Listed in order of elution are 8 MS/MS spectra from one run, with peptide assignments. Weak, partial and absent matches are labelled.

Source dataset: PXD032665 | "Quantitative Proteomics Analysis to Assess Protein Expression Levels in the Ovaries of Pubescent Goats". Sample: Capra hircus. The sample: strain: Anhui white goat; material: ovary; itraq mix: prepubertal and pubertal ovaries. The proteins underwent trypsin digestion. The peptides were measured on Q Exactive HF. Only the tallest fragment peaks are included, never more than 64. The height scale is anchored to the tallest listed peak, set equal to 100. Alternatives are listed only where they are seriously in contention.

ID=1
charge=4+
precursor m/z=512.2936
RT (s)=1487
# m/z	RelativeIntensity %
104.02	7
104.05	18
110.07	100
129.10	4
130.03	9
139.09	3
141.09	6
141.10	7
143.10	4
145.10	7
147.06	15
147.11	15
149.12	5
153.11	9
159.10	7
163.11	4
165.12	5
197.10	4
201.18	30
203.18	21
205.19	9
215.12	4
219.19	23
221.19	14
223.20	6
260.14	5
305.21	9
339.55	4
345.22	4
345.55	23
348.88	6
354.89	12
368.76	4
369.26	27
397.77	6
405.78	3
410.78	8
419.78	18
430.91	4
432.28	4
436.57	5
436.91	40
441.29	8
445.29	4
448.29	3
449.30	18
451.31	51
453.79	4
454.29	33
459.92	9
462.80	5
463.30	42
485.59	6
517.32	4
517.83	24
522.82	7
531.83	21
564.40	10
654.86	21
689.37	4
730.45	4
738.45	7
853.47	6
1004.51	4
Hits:
- [iTRAQ8plex]-K[iTRAQ8plex]TSHMDC[Propionamide]IK[iTRAQ8plex] (good, 90%)
Molecular formula: C67[13C]21H152N23[15N]3O24S2
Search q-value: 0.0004
Observed mass: 2045.145 Da
Stretches of unproven order: none
Assignments: 104.05 = immonium M, 110.07 = immonium H, 305.21 = tag ion, 354.89 = b4+++, 369.26 = b1++, 410.78 = b2-H2O++, 419.78 = b2++, 436.91 = b6+++, 451.31 = y1, 454.29 = b3-H2O++, 463.30 = b3++, 522.82 = b4-H2O++, 531.83 = b4++, 564.40 = y2, 654.86 = b6++, 738.45 = y3, 853.47 = y4

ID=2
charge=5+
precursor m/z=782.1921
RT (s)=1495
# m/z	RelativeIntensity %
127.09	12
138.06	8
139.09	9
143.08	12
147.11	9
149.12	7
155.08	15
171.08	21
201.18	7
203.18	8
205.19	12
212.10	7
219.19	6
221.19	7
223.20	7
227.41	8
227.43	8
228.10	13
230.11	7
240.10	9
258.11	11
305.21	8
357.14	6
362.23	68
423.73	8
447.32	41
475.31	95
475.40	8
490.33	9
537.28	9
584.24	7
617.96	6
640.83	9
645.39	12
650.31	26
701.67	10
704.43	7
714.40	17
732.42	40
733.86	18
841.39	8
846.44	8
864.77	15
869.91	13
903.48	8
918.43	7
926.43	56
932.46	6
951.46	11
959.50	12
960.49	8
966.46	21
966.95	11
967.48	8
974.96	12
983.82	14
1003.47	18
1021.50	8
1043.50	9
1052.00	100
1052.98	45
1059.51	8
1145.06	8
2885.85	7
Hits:
- [iTRAQ8plex]-GIP[Oxidation]GSP[Oxidation]GGPGSDGK[iTRAQ8plex]PGPP[Oxidation]GSQGETGRP[Oxidation]GPP[Oxidation]GSP[Oxidation]GPR (speculative, 30%)
Observed mass: 3905.924 Da
Assignments: 127.09 = int. GP-CO, 143.08 = int. P[Oxidation]G-CO, 155.08 = int. GP, 171.08 = int. P[Oxidation]G, 212.10 = int. GGP, 228.10 = int. P[Oxidation]GG, 240.10 = int. P[Oxidation]GS-H2O, 258.11 = int. P[Oxidation]GS, 357.14 = int. PGSD, 362.23 = b1, 447.32 = a2, 475.31 = b2, 490.33 = int. GK[iTRAQ8plex], 617.96 = y19+++, 640.83 = y13++, 645.39 = b4, 650.31 = y20+++, 701.67 = y22+++, 704.43 = a5, 714.40 = b5-H2O, 732.42 = b5, 733.86 = y15++, 841.39 = y17++, 864.77 = y24+++, 869.91 = y18++, 926.43 = y19++, 959.50 = b8, 966.46 = y10, 974.96 = y20++, 1003.47 = y21++, 1021.50 = y30+++, 1043.50 = y22-NH3++, 1052.00 = y22++

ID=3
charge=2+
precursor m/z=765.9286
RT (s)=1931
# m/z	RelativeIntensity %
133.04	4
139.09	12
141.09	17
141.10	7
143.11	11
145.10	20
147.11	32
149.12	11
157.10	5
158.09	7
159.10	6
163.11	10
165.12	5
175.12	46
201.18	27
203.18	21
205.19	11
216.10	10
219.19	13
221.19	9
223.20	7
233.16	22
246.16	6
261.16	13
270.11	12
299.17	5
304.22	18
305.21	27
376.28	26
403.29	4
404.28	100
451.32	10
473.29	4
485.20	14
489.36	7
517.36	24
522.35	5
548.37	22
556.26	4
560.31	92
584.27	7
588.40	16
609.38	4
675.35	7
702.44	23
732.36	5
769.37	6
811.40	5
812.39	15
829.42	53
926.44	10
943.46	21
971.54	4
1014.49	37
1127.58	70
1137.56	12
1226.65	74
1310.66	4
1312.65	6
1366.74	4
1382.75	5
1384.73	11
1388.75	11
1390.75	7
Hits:
- [iTRAQ8plex]-VLANPGN[Deamidated]SQVAR (firm, 99%)
Molecular formula: C58[13C]7H111N20[15N]O21
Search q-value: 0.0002
From protein: Importin subunit beta-1 (KPNB1, A0A452ENC7)
Observed mass: 1529.843 Da
Stretches of unproven order: Q9-V10
Assignments: 158.09 = y1-NH3, 175.12 = y1, 216.10 = int. SQ, 246.16 = y2, 270.11 = int. PGN[Deamidated], 376.28 = a1, 404.28 = b1, 473.29 = y4, 485.20 = int. PGN[Deamidated]SQ, 489.36 = a2, 517.36 = b2, 560.31 = y5, 584.27 = int. PGN[Deamidated]SQV, 588.40 = b3, 675.35 = y6, 702.44 = b4, 732.36 = y7, 811.40 = y8-H2O, 812.39 = y8-NH3, 829.42 = y8, 926.44 = y9-NH3, 943.46 = y9, 971.54 = b7, 1014.49 = y10, 1127.58 = y11

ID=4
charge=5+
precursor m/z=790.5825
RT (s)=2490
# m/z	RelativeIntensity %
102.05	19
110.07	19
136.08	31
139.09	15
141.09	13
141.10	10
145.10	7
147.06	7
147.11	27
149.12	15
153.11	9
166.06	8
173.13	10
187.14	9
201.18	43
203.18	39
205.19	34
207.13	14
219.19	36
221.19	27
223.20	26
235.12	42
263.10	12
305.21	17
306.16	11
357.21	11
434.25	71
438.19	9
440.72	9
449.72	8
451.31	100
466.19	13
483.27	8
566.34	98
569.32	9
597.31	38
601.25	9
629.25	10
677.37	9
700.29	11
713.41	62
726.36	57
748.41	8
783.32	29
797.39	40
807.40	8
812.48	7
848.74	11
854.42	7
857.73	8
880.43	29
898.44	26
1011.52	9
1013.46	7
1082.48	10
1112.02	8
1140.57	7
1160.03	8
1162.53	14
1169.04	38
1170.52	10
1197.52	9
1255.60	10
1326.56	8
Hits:
- [iTRAQ8plex]-EYEATLEDC[Propionamide]C[Carbamidomethyl]AK[iTRAQ8plex]EDPHAC[Carbamidomethyl]YATVFDK[iTRAQ8plex] (fair, 65%)
Observed mass: 3947.876 Da
Assignments: 102.05 = immonium E, 110.07 = immonium H, 136.08 = immonium Y, 207.13 = int. PH-CO, 235.12 = int. PH, 263.10 = int. FD, 305.21 = tag ion, 306.16 = int. PHA, 357.21 = y3++, 434.25 = b1, 451.31 = y1, 466.19 = int. PHAC[Carbamidomethyl], 566.34 = y2, 569.32 = a2, 597.31 = b2, 629.25 = int. PHAC[Carbamidomethyl]Y, 677.37 = int. K[iTRAQ8plex]ED, 700.29 = int. PHAC[Carbamidomethyl]YA, 713.41 = y3, 726.36 = b3, 748.41 = int. AK[iTRAQ8plex]ED, 797.39 = b4, 812.48 = y4, 857.73 = b16+++, 880.43 = b5-H2O, 898.44 = b5, 1011.52 = b6, 1140.57 = b7, 1160.03 = b14-H2O++, 1169.04 = b14++, 1255.60 = b8

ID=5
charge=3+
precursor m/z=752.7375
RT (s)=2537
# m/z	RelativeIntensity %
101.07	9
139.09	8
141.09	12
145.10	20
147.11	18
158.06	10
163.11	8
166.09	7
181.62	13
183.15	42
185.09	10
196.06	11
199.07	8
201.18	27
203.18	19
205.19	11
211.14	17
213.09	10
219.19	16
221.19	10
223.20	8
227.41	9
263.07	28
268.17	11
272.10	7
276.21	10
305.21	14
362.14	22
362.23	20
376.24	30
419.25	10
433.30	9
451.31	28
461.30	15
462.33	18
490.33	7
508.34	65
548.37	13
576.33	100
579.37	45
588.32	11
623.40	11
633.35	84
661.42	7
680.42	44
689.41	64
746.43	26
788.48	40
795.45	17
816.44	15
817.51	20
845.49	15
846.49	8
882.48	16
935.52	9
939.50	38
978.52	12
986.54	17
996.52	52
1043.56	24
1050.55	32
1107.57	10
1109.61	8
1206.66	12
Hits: no confident match
Observed mass: 2255.191 Da

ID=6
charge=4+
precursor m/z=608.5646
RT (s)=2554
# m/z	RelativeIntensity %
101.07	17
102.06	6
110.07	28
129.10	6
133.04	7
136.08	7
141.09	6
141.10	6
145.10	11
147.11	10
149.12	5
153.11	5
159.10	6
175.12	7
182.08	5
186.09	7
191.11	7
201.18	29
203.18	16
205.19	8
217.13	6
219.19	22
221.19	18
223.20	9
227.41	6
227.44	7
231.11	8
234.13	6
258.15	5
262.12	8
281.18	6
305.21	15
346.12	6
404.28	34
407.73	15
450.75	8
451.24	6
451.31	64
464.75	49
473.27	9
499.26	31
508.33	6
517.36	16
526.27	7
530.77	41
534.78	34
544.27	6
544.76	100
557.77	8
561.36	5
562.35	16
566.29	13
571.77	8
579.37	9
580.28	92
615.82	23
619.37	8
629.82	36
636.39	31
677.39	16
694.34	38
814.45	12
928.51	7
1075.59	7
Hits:
- [iTRAQ8plex]-VLC[Carbamidomethyl]HNC[Carbamidomethyl]AVEFNFGQK[iTRAQ8plex] (firm, 99%)
Molecular formula: C93[13C]14H167N29[15N]2O29S2
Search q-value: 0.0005
From protein: Heterogeneous nuclear ribonucleoprotein U (HNRNPU, A0A452DR33)
Observed mass: 2430.229 Da
Stretches of unproven order: F10-F12
Assignments: 101.07 = immonium Q, 102.06 = immonium E, 110.07 = immonium H, 133.04 = immonium C(cam), 262.12 = int. FN, 305.21 = tag ion, 346.12 = int. NC[Carbamidomethyl]A, 404.28 = b1, 407.73 = b4++, 451.31 = y1, 464.75 = b5++, 517.36 = b2, 544.76 = b6++, 561.36 = y2-H2O, 562.35 = y2-NH3, 571.77 = b7-NH3++, 579.37 = y2, 580.28 = b7++, 619.37 = y3-NH3, 629.82 = b8++, 636.39 = y3, 677.39 = b3, 694.34 = b9++, 814.45 = b4, 928.51 = b5

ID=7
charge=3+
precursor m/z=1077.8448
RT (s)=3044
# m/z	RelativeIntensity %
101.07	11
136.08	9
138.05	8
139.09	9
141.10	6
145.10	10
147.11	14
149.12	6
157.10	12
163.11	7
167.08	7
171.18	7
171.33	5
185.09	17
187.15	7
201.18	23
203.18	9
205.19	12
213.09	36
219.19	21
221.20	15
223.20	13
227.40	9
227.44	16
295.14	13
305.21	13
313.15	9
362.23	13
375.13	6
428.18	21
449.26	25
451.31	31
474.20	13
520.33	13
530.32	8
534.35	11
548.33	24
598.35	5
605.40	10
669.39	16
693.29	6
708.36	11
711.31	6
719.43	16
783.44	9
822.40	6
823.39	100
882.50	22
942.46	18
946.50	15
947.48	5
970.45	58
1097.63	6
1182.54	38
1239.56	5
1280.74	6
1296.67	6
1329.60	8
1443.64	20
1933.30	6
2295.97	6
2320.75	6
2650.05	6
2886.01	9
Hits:
- [iTRAQ8plex]-GSVC[Carbamidomethyl]DFPDFNPSQDAETLYNAM[Oxidation]K[iTRAQ8plex] with an M+1 precursor (firm, 98%)
Molecular formula: C126[13C]14H212N34[15N]2O47S2
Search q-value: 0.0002
Observed mass: 3230.513 Da (M+1 peak)
Stretches of unproven order: P7-D8, P11-L18
Assignments: 101.07 = immonium Q, 136.08 = immonium Y, 157.10 = int. PS-CO, 167.08 = int. PS-H2O, 185.09 = int. PS, 213.09 = int. PD, 305.21 = tag ion, 362.23 = b1, 375.13 = int. VC[Carbamidomethyl]D, 449.26 = b2, 451.31 = y1, 474.20 = int. PDFN, 520.33 = a3, 530.32 = b3-H2O, 534.35 = y2-CH4SO, 548.33 = b3, 598.35 = y2, 669.39 = y3, 708.36 = b4, 719.43 = y4-CH4SO, 783.44 = y4, 823.39 = b5, 882.50 = y5-CH4SO, 942.46 = y14-H2O++, 946.50 = y5, 970.45 = b6, 1182.54 = b8, 1329.60 = b9, 1443.64 = b10

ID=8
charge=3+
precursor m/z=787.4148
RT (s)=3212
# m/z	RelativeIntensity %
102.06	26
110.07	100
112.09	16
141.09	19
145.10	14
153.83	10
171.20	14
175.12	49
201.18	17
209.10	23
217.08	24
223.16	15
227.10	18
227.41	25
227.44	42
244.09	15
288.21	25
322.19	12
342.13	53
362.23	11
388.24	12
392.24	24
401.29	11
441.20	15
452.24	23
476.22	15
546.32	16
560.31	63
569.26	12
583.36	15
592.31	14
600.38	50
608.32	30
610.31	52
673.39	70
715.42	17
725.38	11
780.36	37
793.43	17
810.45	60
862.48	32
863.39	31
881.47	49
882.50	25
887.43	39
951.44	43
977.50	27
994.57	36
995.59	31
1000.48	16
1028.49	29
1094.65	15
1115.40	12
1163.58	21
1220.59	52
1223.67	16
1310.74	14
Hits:
- [iTRAQ8plex]-M[Oxidation]ASPEDVSEVLAHIGTNLR with an M+1 precursor (firm, 99%)
Molecular formula: C93[13C]7H167N28[15N]O34S
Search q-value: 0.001
Observed mass: 2359.223 Da (M+1 peak)
Stretches of unproven order: A2-S3, P4-D6, V7-V10, G15-N17
Assignments: 102.06 = immonium E, 110.07 = immonium H, 112.09 = immonium R-NH3, 175.12 = y1, 288.21 = y2, 452.24 = b1, 546.32 = b3-CH4SO, 560.31 = y5, 592.31 = b3-H2O, 610.31 = b3, 673.39 = y6, 793.43 = y7-NH3, 810.45 = y7, 881.47 = y8, 887.43 = b6-CH4SO, 951.44 = b6, 994.57 = y9